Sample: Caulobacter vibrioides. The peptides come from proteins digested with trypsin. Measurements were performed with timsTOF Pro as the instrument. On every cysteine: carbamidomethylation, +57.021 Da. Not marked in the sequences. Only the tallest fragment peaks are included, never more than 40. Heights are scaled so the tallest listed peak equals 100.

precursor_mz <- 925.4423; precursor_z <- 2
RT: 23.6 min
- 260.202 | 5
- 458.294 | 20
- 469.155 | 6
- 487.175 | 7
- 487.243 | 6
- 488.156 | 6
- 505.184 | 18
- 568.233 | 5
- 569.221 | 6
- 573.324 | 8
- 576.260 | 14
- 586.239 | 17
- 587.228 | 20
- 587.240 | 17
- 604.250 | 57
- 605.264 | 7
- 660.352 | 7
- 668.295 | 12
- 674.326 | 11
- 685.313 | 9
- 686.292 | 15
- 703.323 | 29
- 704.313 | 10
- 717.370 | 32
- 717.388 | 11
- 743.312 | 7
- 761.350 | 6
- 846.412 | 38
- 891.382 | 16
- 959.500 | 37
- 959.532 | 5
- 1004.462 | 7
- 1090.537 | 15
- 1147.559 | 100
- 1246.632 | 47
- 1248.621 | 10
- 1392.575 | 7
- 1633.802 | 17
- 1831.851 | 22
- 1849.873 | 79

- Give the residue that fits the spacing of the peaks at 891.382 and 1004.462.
  Observed difference: 113.080. Matching residue: leucine or isoleucine (L/I). Residue mass: 113.084.

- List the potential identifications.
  {"SESSNVVGMIEGSDPTLK": "99%"}

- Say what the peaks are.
  - y4, 458.29
- y5, 573.32
- y6, 660.35
- y7, 717.37
- y8, 846.41
- y9, 959.50
- y10, 1090.54
- y11, 1147.56
- y12, 1246.63
- y16, 1633.80
- b5, 505.18
- b6, 604.25
- b7, 703.32
- b9, 891.38
- b10, 1004.46
- b14, 1392.58
- b5-H2O, 487.18
- b5-NH3, 488.16
- b6-H2O, 586.24
- b6-NH3, 587.23
- b7-H2O, 685.31
- b7-NH3, 686.29
- b8-NH3, 743.31
- a6, 576.26
- precursor, 1849.87

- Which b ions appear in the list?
  b5, b6, b7, b9, b10 and b14.